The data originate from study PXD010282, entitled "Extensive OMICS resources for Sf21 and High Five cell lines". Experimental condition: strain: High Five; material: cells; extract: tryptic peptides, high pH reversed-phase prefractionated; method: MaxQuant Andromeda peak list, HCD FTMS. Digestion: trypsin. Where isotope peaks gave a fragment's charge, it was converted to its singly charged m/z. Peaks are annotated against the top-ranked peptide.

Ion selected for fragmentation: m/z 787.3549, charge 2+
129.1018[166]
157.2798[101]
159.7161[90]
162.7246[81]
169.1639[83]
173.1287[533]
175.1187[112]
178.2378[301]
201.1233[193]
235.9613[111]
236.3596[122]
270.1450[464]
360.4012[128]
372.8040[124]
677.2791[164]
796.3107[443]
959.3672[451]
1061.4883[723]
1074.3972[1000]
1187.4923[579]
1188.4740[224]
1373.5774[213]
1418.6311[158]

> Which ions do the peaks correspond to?
173.1287 = a2, 175.1187 = y1, 201.1233 = b2, 270.1450 = b3-18, 796.3107 = y6, 959.3672 = y7, 1074.3972 = y8, 1187.4923 = y9, 1373.5774 = y11

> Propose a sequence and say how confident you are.
SLSVLDYTC(cam)AEC(cam)R
Assignment confidence: very strong, 99%

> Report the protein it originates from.
Uncharacterized protein LOC113496067 (LOC113496067, A0A7E5VRR3, Trichoplusia ni), residues 2803 to 2815.

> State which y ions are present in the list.
y1, y6, y7, y8, y9 and y11.

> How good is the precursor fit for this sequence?
Referenced to the computed m/z of 787.3529, the error is +2.6 ppm.